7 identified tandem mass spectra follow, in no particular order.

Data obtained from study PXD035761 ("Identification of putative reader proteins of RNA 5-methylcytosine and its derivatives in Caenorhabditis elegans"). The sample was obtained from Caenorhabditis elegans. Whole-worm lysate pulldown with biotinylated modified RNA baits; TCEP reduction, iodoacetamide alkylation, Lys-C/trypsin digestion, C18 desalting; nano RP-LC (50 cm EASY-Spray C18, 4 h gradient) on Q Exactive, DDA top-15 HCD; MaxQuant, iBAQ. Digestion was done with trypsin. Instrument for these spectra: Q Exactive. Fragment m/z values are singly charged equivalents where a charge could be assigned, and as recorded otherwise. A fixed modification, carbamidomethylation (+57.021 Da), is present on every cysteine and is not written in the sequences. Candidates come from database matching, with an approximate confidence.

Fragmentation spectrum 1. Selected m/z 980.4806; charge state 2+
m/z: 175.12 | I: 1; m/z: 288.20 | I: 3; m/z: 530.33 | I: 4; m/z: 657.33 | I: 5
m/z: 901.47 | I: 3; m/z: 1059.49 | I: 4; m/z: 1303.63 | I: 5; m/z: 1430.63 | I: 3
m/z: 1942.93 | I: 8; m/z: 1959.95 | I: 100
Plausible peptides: {"KREGADWTDQQDLELR": "fairly high"}
Formula: C82H130N26O30
Monoisotopic mass: 1958.9446 Da
Backbone bonds with an ion: 5 of 15
Source protein: Probable methylcrotonoyl-CoA carboxylase beta chain, mitochondrial (mccc-2, P34385)
Residues the ladder does not order: K1-D6, W7-D9, Q10-D12, L13-E14
Peak annotations: [(175.12, "y1"), (288.20, "y2"), (530.33, "y4"), (901.47, "y7"), (1303.63, "y10"), (657.33, "b6"), (1059.49, "b9"), (1430.63, "b12"), (1959.95, "precursor")]

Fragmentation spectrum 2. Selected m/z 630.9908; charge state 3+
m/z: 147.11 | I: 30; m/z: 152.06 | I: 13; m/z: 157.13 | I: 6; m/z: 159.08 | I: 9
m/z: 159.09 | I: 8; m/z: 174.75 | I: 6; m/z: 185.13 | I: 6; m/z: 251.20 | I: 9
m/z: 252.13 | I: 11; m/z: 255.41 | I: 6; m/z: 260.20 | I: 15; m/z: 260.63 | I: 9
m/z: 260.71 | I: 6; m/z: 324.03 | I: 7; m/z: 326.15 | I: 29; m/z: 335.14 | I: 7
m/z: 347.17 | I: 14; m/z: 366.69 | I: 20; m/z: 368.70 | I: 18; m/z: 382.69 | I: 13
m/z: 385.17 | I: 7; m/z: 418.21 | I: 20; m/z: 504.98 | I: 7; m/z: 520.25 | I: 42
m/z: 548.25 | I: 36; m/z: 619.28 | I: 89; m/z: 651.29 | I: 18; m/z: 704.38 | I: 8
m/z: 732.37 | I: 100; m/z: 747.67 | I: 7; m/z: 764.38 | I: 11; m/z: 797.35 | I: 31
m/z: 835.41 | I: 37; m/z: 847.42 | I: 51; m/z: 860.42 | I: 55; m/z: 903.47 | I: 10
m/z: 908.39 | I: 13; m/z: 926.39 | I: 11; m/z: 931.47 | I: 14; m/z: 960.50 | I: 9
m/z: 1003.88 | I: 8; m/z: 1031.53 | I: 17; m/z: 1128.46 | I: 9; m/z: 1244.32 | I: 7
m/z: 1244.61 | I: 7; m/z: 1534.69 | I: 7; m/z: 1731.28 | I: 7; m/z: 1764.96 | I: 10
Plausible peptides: {"RFEDALQALDSDVANVK": "fairly high"}
Formula: C81H131N23O29
Monoisotopic mass: 1889.9483 Da
Backbone bonds with an ion: 7 of 16
Residues the ladder does not order: R1-D4, D10-V16
Peak annotations: [(147.11, "y1"), (847.42, "y8"), (960.50, "y9"), (1031.53, "y10"), (548.25, "b4"), (619.28, "b5"), (732.37, "b6"), (366.69, "b6++"), (860.42, "b7"), (931.47, "b8"), (520.25, "a4"), (704.38, "a6"), (903.47, "a8"), (157.13, "internal AL-CO"), (185.13, "internal AL")]

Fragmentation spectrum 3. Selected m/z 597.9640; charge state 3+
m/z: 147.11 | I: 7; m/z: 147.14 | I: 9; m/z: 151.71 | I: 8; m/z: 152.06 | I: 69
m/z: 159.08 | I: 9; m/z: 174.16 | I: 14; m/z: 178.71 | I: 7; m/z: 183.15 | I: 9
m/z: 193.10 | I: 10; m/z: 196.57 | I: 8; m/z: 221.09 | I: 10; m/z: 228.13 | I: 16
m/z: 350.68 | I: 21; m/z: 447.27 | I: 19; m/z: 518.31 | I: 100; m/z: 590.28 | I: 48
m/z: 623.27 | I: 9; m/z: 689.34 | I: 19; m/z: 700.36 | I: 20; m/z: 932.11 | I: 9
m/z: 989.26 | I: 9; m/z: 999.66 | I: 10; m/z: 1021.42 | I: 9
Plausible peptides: {"VQYLEDQLNVEGQEK": "fairly high"}
Formula: C77H122N20O29
Monoisotopic mass: 1790.8687 Da
Backbone bonds with an ion: 4 of 14
Source protein: Myosin-11 (nmy-1, Q20641)
Residues the ladder does not order: V1-Q2, Y3-N9, E11-E14
Peak annotations: [(147.11, "y1"), (590.28, "y5"), (689.34, "y6"), (228.13, "b2")]

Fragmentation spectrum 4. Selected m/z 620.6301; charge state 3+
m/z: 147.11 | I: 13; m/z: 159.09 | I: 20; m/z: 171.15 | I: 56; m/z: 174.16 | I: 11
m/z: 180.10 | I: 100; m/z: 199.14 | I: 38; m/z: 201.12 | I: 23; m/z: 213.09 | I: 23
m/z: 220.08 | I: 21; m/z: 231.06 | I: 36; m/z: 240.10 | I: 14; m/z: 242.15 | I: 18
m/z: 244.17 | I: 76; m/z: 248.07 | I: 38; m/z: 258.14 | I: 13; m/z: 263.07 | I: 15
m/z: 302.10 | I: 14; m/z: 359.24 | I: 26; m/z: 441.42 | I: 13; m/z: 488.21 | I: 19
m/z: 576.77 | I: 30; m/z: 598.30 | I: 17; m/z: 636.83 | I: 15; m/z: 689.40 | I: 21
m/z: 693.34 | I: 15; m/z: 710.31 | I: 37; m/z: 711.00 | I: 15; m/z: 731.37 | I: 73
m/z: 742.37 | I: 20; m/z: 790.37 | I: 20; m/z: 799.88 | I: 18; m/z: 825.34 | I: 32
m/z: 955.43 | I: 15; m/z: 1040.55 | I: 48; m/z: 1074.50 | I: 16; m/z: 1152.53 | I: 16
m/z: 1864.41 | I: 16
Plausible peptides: {"M[Oxidation]SHLILSGNCPQFDPK": "fairly high"}
Formula: C80H126N22O25S2
Monoisotopic mass: 1858.8706 Da
Backbone bonds with an ion: 5 of 15
Source protein: Acetyl-CoA hydrolase (CELE_ZK1320.9, Q09657)
Residues the ladder does not order: M1-I5, L6-C10, P11-F13
Peak annotations: [(147.11, "y1"), (244.17, "y2"), (180.10, "y3++"), (731.37, "y6"), (598.30, "b5"), (258.14, "internal LSG"), (488.21, "internal PQFD")]

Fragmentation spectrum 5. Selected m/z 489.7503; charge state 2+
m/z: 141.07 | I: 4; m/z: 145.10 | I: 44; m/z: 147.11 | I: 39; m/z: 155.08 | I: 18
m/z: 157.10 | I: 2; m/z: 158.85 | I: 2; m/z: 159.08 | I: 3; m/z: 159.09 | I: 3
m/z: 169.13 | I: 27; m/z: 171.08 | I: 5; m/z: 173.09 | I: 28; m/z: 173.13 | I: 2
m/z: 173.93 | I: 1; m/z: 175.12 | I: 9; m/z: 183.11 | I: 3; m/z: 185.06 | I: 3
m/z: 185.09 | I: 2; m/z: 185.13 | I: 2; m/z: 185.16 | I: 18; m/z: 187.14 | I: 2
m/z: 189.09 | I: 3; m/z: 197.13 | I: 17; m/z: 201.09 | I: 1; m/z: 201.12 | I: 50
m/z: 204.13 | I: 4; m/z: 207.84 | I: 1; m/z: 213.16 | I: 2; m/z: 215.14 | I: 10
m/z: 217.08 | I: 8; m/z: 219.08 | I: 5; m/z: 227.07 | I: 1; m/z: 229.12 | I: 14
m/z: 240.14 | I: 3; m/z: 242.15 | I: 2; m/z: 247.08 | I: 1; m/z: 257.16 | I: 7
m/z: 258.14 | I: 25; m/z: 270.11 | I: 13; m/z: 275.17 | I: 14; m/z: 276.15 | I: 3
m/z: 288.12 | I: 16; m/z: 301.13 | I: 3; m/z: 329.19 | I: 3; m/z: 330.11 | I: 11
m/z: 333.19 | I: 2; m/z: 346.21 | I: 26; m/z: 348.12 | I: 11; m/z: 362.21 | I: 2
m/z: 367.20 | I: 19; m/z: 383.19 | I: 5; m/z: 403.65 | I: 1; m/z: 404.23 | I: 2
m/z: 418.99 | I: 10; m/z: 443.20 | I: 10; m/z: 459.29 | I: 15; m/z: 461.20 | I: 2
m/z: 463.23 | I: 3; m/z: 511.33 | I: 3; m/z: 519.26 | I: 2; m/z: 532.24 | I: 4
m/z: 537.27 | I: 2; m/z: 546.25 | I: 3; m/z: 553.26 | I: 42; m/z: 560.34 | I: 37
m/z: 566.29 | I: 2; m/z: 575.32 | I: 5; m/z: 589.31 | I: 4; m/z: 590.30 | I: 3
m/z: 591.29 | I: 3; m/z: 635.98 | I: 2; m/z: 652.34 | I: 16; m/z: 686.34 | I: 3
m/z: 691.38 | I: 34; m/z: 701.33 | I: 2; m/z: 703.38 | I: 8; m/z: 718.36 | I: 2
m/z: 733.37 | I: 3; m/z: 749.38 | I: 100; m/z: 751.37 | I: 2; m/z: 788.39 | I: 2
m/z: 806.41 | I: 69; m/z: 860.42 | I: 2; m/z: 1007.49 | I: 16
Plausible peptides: {"ATDMTLAQK": "high"}
Formula: C40H71N11O15S
Monoisotopic mass: 977.4852 Da
Backbone bonds with an ion: 7 of 8
Source protein: Myosin-1 (myo-1, P02567)
Residues the ladder does not order: A1-T2
Peak annotations: [(147.11, "y1"), (275.17, "y2"), (346.21, "y3"), (459.29, "y4"), (560.34, "y5"), (691.38, "y6"), (806.41, "y7"), (173.09, "b2"), (288.12, "b3"), (257.16, "y2-H2O"), (258.14, "y2-NH3"), (788.39, "y7-H2O"), (155.08, "b2-H2O"), (270.11, "b3-H2O"), (145.10, "a2"), (185.13, "internal LA"), (187.14, "internal TL-CO"), (189.09, "internal TD-CO"), (197.13, "internal TL-H2O"), (215.14, "internal TL"), (217.08, "internal TD"), (219.08, "internal DM-CO"), (247.08, "internal DM"), (330.11, "internal TDM-H2O"), (348.12, "internal TDM"), (461.20, "internal DMTL")]

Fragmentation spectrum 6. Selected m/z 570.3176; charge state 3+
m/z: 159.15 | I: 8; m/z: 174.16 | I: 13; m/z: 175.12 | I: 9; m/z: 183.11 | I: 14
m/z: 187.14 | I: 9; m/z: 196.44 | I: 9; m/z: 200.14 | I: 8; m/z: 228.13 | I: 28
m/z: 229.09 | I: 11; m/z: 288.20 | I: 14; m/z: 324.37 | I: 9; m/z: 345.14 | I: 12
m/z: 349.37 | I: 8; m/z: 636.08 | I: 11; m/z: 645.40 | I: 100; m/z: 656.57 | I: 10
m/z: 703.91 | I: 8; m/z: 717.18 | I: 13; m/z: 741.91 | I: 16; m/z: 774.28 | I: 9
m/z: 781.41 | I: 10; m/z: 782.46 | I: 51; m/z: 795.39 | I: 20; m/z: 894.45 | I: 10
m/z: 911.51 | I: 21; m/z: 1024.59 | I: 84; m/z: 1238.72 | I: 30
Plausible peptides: {"INNETILEHPFILR": "high"}
Formula: C78H125N21O22
Monoisotopic mass: 1707.9308 Da
Backbone bonds with an ion: 8 of 13
Source protein: Transcription termination factor 3, mitochondrial (C50F4.12, Q18746)
Residues the ladder does not order: I1-N2, N3-E4, T5-I6, P10-I12
Peak annotations: [(175.12, "y1"), (288.20, "y2"), (645.40, "y5"), (782.46, "y6"), (911.51, "y7"), (1024.59, "y8"), (1238.72, "y10"), (228.13, "b2"), (781.41, "b7-NH3"), (200.14, "a2"), (229.09, "internal NN"), (345.14, "internal NET")]

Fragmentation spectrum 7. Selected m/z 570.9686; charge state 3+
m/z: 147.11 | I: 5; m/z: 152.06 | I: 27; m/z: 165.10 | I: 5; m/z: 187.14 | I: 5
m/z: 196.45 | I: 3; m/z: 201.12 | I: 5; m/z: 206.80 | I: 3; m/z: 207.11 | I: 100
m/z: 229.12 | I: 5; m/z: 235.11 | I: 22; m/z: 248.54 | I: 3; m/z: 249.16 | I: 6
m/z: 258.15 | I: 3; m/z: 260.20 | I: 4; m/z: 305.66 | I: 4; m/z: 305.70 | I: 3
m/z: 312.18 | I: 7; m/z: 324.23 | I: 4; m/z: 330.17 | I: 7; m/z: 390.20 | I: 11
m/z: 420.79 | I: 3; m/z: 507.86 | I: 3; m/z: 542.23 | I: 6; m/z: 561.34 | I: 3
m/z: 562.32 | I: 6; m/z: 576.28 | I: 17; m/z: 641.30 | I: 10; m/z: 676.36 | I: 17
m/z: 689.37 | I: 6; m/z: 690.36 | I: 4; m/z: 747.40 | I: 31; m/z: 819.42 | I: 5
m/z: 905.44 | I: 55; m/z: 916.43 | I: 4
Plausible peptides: {"LDTIYGTTVANSSQLK": "fairly high"}
Formula: C74H123N19O27
Monoisotopic mass: 1709.8836 Da
Backbone bonds with an ion: 7 of 15
Source protein: Large ribosomal subunit protein uL4 (rpl-4, O02056)
Residues the ladder does not order: L1-D2, I4-V9, S12-Q14
Peak annotations: [(147.11, "y1"), (260.20, "y2"), (562.32, "y5"), (676.36, "y6"), (747.40, "y7"), (229.12, "b2"), (330.17, "b3"), (201.12, "a2")]